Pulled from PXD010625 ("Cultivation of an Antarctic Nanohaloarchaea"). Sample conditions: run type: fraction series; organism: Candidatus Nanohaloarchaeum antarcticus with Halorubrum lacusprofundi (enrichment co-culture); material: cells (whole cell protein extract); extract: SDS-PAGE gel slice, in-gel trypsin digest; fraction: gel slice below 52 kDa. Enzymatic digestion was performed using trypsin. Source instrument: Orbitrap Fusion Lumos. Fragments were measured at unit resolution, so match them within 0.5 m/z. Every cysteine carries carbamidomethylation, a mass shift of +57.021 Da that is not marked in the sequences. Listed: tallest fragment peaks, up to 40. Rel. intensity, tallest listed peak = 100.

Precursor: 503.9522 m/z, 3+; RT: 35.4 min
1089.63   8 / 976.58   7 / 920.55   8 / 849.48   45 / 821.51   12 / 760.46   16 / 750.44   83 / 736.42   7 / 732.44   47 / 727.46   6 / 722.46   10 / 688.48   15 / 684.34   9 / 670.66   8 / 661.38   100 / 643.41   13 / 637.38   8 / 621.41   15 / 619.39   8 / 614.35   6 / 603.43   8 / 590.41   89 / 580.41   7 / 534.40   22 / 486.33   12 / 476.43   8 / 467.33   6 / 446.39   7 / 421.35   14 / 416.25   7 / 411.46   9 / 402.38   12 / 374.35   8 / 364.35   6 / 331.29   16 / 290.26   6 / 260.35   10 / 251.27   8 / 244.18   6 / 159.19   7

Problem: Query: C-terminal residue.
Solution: Residue: lysine (K).

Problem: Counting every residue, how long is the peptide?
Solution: Peptide length = 14 residues.

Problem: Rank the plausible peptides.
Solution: GLIHISEVASGWIK
Estimated confidence: 99%

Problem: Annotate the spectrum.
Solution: y2 (260.35), y3 (446.39), y5 (590.41), y6 (661.38), y6^2+ (331.29), y7 (760.46), y9 (976.58), y10 (1089.63), y12^2+ (670.66), b4 (421.35), b5 (534.40), b6 (621.41), b7 (750.44), b8 (849.48), b9 (920.55), y4-NH3 (486.33), y6-H2O (643.41), b6-H2O (603.43), b7-H2O (732.44), b8-H2O^2+ (416.25), a7 (722.46), a8 (821.51), imm(W) (159.19)

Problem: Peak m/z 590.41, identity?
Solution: m/z 590.41 is identified as y5, representing the last 5 residues (SGWIK), charge 1+.